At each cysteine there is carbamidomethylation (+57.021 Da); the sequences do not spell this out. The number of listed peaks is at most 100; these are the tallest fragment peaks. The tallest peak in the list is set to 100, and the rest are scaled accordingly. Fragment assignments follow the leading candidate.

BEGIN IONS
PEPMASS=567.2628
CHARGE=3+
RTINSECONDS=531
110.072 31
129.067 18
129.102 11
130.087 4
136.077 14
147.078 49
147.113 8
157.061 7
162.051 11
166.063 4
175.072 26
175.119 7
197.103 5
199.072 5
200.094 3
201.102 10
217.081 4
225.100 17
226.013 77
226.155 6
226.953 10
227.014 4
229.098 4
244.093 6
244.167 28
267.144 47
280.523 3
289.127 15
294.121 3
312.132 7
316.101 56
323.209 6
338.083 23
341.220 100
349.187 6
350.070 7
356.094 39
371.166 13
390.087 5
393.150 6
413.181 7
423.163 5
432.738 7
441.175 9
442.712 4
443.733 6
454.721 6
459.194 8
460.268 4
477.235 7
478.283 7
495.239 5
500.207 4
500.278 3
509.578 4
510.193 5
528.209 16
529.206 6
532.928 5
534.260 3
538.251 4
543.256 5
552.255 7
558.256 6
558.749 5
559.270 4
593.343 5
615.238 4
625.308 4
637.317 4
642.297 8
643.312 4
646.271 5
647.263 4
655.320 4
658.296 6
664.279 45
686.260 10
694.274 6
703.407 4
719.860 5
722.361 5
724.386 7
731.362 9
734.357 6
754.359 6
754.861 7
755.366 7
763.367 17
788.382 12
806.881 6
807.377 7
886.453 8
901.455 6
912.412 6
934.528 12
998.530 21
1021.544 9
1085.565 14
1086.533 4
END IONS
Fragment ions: 147.11 -> y1, 244.17 -> y2, 341.22 -> y3, 478.28 -> y4, 625.31 -> y5, 788.38 -> y6, 901.46 -> y7, 998.53 -> y8, 1085.57 -> y9, 655.32 -> y11 2+, 719.86 -> y12 2+, 763.37 -> y13 2+, 806.88 -> y14 2+, 175.07 -> b2, 615.24 -> b6, 912.41 -> b9, 538.25 -> b10 2+, 129.10 -> y1-H2O, 130.09 -> y1-NH3, 226.16 -> y2-H2O, 323.21 -> y3-H2O, 460.27 -> y4-H2O, 724.39 -> y6-CH4SO, 442.71 -> y7-NH3 2+, 534.26 -> y9-H2O 2+, 731.36 -> y13-CH4SO 2+, 754.36 -> y13-H2O 2+, 754.86 -> y13-NH3 2+, 157.06 -> b2-H2O, 244.09 -> b3-H2O, 147.08 -> a2, 294.12 -> int SHS-H2O, 312.13 -> int SHS, 441.18 -> int SESH, 110.07 -> Imm-H, 136.08 -> Imm-Y, 755.37 -> y13-NH3 2+ 13C, 807.38 -> y14 2+ 13C
Best match: SSSESHSPLYM(+15.99)HPPK
Certainty: very strong
Mods: oxidation on M11 | Molecular formula: C73H110N20O25S | Precursor error: -0.4 ppm | Explained intensity: 42% | Source protein: B-cell lymphoma 6 protein (BCL6, P41182) | Position in protein: 460-474 | Observed mass: 1698.767 Da

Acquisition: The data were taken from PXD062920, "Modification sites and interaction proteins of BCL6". The sample was prepared from Homo sapiens. The study maps post-translational modification sites of the transcriptional repressor BCL6 and identifies its interacting proteins. BCL6 immunocomplexes were separated by gel, and the BCL6 band was excised and analysed by mass spectrometry. The sample: material: BCL6 immunocomplex gel band; extract: BCL6 immunoprecipitation, in-gel trypsin digest; treatment: bait: BCL6. The peptides result from digestion with trypsin. Recorded with HCD fragmentation (instrument: Orbitrap Fusion Lumos).